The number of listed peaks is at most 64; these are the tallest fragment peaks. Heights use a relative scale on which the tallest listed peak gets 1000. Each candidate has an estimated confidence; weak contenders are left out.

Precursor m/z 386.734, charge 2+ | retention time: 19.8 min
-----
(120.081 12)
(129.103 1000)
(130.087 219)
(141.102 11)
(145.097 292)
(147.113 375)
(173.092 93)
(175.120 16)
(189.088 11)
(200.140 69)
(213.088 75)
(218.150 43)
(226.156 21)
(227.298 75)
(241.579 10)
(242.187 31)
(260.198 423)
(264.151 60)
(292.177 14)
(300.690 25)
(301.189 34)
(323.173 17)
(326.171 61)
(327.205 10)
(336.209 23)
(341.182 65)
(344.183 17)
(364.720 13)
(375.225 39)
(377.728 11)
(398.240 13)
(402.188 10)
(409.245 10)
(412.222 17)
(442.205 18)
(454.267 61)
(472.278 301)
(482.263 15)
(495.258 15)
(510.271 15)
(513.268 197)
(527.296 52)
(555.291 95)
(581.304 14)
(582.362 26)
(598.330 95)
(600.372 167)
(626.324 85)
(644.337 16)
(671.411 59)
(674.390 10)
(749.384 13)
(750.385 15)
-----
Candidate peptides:
1. TAKPDLK 0.90
Molecular formula: C34H61N9O11; Calculated mass: 771.4491 Da; Explained intensity: 83%; Bonds covered: 6 of 6; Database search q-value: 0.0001; Precursor neutral mass: 771.453 Da
Labelled peaks: 129.103 -> y1-H2O | 130.087 -> y1-NH3 | 145.097 -> a2 | 147.113 -> y1 | 173.092 -> b2 | 200.140 -> internal AK | 213.088 -> internal PD | 226.156 -> internal KP | 242.187 -> y2-H2O | 260.198 -> y2 | 292.177 -> y5-NH3(2+) | 300.690 -> y5(2+) | 301.189 -> b3 | 326.171 -> internal PDL | 327.205 -> y6-H2O(2+) | 336.209 -> y6(2+) | 341.182 -> internal KPD | 375.225 -> y3 | 377.728 -> precursor-H2O(2+) | 398.240 -> b4 | 412.222 -> internal AKPD | 454.267 -> y4-H2O | 472.278 -> y4 | 495.258 -> b5-H2O | 513.268 -> b5 | 582.362 -> y5-H2O | 600.372 -> y5 | 671.411 -> y6

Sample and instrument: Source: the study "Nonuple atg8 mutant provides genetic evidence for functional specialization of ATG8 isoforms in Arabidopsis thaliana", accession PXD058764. Taxon: Arabidopsis thaliana. Sample details: strain: Col-0; material: seedlings, 7-day-old; extract: streptavidin pull-down of biotinylated proteins, on-bead trypsin digest. The proteins were cleaved with trypsin. Spectra from Orbitrap Exploris 480, fragmentation method HCD.